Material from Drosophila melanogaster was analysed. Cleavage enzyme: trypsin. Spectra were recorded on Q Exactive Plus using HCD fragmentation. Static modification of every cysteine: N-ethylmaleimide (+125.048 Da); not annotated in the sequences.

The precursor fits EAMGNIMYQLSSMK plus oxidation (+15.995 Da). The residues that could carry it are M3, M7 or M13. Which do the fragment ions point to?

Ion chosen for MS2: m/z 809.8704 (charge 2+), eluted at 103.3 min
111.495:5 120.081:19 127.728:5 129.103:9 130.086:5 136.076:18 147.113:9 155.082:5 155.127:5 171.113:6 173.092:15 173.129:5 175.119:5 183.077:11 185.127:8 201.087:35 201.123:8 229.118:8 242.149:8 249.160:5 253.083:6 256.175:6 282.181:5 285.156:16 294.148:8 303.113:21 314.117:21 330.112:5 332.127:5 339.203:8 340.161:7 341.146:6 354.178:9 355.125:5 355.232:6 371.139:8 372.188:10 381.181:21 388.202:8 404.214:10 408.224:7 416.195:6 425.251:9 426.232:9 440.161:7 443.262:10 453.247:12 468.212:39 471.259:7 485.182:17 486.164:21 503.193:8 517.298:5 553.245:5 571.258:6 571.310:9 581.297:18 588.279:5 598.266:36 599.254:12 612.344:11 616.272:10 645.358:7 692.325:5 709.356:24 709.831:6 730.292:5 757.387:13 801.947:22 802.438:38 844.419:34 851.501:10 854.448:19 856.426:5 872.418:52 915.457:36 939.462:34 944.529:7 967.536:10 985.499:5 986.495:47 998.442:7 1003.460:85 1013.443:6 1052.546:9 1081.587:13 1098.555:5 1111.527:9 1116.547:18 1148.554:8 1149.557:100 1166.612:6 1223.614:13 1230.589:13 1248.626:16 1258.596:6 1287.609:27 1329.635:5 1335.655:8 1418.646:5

The assignment to M13 agrees with y4 at 468.212, y6 at 709.356 and y7 at 872.418, while the assignment to M7 does not. M13, not M3, is consistent with y4 at 468.212, y7 at 872.418 and y8 at 1003.460. Site assignment: M13 (EAMGNIMYQLSSM(ox)K).

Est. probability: 99%
Matched peaks:
| m/z | ion |
|---|---|
| 129.103 | y1-H2O |
| 130.086 | y1-NH3 |
| 136.076 | immonium Y |
| 147.113 | y1 |
| 173.092 | a2 |
| 183.077 | b2-H2O |
| 201.087 | b2 |
| 285.156 | int. GNI |
| 294.148 | y2 |
| 303.113 | int. MGN |
| 314.117 | b3-H2O |
| 332.127 | b3 |
| 371.139 | b4-H2O |
| 381.181 | y3 |
| 404.214 | y4-CH4SO |
| 416.195 | int. MGNI |
| 468.212 | y4 |
| 485.182 | b5-H2O |
| 486.164 | b5-NH3 |
| 503.193 | b5 |
| 517.298 | y5-CH4SO |
| 581.297 | y5 |
| 588.279 | a6 |
| 598.266 | b6-H2O |
| 599.254 | b6-NH3 |
| 616.272 | b6 |
| 645.358 | y6-CH4SO |
| 692.325 | y6-NH3 |
| 709.356 | y6 |
| 709.831 | y12²⁺ |
| 730.292 | b7-NH3 |
| 872.418 | y7 |
| 939.462 | y8-CH4SO |
| 1003.460 | y8 |
| 1052.546 | y9-CH4SO |
| 1116.547 | y9 |
| 1223.614 | y11-CH4SO |
| 1230.589 | y10 |
| 1287.609 | y11 |
| 1418.646 | y12 |